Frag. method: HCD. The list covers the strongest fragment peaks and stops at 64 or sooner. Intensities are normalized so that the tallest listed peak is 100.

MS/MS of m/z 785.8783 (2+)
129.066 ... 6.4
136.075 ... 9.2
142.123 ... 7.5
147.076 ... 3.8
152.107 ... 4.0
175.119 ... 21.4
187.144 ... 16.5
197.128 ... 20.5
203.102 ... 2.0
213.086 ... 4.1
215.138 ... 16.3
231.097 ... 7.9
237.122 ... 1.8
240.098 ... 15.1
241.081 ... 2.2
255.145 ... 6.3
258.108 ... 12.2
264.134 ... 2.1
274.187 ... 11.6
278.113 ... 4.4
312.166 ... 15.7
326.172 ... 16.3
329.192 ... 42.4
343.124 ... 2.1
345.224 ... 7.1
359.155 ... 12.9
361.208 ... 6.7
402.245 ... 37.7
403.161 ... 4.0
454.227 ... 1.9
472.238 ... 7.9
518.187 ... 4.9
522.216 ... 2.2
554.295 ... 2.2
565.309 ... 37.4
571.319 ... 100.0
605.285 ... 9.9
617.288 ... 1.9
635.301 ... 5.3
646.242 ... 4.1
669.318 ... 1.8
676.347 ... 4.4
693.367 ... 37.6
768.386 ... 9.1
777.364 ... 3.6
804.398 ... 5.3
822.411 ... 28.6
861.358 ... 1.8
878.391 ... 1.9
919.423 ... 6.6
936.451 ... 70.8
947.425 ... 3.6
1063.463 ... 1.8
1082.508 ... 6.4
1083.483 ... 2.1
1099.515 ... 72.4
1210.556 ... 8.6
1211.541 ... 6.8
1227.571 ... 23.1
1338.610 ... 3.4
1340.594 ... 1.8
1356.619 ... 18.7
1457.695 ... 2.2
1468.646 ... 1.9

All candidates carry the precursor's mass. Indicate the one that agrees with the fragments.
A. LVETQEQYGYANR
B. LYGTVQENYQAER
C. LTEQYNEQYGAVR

Choose C, LTEQYNEQYGAVR. Matched ions (b and y): 3 for A, 1 for B and 15 for C.

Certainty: confident
Ions assigned: 175.119 is y1 | 274.187 is y2 | 345.224 is y3 | 402.245 is y4 | 565.309 is y5 | 693.367 is y6 | 822.411 is y7 | 936.451 is y8 | 1099.515 is y9 | 1227.571 is y10 | 1356.619 is y11 | 215.138 is b2 | 472.238 is b4 | 635.301 is b5 | 878.391 is b7 | 676.347 is y6-NH3 | 804.398 is y7-H2O | 919.423 is y8-NH3 | 1210.556 is y10-NH3 | 605.285 is y10-H2O^2 | 1338.610 is y11-H2O | 197.128 is b2-H2O | 326.172 is b3-H2O | 454.227 is b4-H2O | 617.288 is b5-H2O | 861.358 is b7-NH3 | 187.144 is a2 | 777.364 is precursor-NH3^2 | 129.066 is GA internal | 203.102 is TE-CO internal | 213.086 is TE-H2O internal | 231.097 is TE internal | 240.098 is EQ-H2O internal | 258.108 is EQ internal | 278.113 is YN internal | 359.155 is TEQ internal | 522.216 is TEQY internal | 136.075 is Y immonium